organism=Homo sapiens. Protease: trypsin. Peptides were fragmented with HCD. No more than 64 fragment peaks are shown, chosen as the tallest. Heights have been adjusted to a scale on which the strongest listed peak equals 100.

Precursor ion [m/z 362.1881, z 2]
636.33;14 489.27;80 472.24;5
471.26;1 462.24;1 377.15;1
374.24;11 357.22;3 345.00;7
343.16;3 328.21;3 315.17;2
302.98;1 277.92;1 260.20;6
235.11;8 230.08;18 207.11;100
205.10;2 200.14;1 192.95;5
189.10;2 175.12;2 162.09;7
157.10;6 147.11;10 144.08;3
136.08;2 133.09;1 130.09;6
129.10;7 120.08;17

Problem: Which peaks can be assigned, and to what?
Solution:
147.11,y1
260.20,y2
374.24,y3
489.27,y4
636.33,y5
235.11,b2
129.10,y1-H2O
130.09,y1-NH3
357.22,y3-NH3
471.26,y4-H2O
472.24,y4-NH3
207.11,a2
230.08,int DN
343.16,int DNI
377.15,int FDN
120.08,imm(F)

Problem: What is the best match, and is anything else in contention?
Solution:
1. SFDNIK | very strong, 99%

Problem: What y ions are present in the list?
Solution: y1, y2, y3, y4 and y5.